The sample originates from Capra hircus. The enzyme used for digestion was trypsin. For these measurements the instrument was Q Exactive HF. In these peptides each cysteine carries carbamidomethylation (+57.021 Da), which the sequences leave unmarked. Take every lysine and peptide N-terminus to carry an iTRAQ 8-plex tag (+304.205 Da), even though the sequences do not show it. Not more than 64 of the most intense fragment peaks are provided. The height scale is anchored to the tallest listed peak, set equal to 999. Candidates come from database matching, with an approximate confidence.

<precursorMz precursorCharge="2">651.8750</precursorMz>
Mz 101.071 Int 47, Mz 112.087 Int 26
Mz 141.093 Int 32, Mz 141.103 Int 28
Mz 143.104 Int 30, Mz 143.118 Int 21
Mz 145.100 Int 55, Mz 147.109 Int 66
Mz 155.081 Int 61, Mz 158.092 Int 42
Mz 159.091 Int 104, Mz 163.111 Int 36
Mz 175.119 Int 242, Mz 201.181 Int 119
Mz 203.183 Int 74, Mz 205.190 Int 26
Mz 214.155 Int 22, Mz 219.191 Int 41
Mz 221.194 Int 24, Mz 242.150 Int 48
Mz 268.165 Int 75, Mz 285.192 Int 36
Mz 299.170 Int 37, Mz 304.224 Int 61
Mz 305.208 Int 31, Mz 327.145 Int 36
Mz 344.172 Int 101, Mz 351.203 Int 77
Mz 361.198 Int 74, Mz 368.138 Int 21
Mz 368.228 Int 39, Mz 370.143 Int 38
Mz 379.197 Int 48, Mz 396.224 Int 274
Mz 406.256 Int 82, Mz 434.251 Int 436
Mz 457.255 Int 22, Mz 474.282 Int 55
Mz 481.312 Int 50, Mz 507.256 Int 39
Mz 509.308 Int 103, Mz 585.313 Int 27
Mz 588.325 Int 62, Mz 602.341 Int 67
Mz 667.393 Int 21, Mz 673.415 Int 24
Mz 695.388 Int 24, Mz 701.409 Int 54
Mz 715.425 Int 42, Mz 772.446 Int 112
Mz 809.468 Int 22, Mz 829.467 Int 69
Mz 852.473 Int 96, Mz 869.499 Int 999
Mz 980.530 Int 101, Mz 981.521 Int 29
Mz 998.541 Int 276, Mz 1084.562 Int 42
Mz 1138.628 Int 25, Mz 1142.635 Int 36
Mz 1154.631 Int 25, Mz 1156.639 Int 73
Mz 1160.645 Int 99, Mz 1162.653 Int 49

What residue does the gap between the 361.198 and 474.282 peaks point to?
Subtraction gives 113.084, which matches the residue mass of leucine or isoleucine (L/I) (113.084).

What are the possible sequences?
* EPGLQIWR (prob. 0.99)

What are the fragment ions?
y7 (869.499), b1 (434.251), internal PGLQ (396.224), y1 (175.119), y6 (772.446), imm W (159.091), internal PGLQI (509.308), y2-NH3 (344.172), y7-NH3 (852.473), a1 (406.256), internal PGL (268.165), y2 (361.198), b5 (829.467), y4 (602.341), b3 (588.325), internal PG (155.081), y3 (474.282), b4 (701.409), internal LQ (242.150), imm Q (101.071), y5 (715.425), y1-NH3 (158.092), internal GLQ (299.170), y4-NH3 (585.313), imm R-NH3 (112.087), a4 (673.415), internal PGLQIW (695.388), y3-NH3 (457.255), internal LQ-CO (214.155)

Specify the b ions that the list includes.
b1, b3, b4 and b5.

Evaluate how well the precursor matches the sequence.
We calculate m/z 651.8772, so the error is -3.4 ppm.

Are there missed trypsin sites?
No, none.

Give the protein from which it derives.
Gelsolin (GSN, Q3SX14, Bos taurus), residues 14 to 21; it is shared, with other genes numbering 5.